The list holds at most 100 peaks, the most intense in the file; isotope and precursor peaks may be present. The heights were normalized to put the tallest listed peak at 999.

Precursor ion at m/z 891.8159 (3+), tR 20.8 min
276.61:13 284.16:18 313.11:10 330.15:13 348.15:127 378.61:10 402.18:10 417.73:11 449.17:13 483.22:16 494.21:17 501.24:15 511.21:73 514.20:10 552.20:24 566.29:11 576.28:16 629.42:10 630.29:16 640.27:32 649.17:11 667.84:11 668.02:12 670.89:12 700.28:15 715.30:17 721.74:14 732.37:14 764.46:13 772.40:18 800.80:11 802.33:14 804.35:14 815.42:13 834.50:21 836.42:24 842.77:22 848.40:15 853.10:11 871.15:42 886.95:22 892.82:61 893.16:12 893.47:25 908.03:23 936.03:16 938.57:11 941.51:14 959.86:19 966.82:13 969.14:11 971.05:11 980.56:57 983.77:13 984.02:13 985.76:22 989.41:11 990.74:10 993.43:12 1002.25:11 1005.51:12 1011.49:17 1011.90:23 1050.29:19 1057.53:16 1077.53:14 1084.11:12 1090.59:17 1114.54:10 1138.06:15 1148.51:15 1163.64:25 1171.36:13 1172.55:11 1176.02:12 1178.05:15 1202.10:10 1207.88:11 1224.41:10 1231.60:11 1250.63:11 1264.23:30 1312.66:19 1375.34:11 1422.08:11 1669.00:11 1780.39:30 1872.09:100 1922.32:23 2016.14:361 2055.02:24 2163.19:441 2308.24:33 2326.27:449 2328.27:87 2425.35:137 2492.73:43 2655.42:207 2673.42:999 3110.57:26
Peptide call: M[+15.9949]TVYFGSGFAAPFFIVRHQLLKK
Assignment confidence: 0.90
Modified residues: oxidation on M1; Elemental formula: C129H193N31O29S; Intensity explained: 65%; Backbone bonds with an ion: 10 of 22; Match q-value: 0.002; Measured neutral mass: 2672.426 Da; Residues whose order the peaks leave open: M1-T2, P12-H18, Q19-K23
Ions assigned: 629.42 y5 | 834.50 y14(2+) | 908.03 y15(2+) | 1872.09 y16 | 2016.14 y18 | 2163.19 y19 | 2326.27 y20 | 1163.64 y20(2+) | 2425.35 y21 | 348.15 b3 | 511.21 b4 | 715.30 b6 | 802.33 b7 | 1148.51 b11 | 971.05 y17-18(2+) | 2308.24 y20-18 | 284.16 b3-64 | 330.15 b3-18 | 640.27 b5-18 | 483.22 a4 | 2673.42 prec

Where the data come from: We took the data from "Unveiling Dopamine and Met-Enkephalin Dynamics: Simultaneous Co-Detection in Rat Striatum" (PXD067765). The specimen is from Rattus norvegicus. Digestion protocol: none (no protease). The instrument used was timsTOF Pro 2.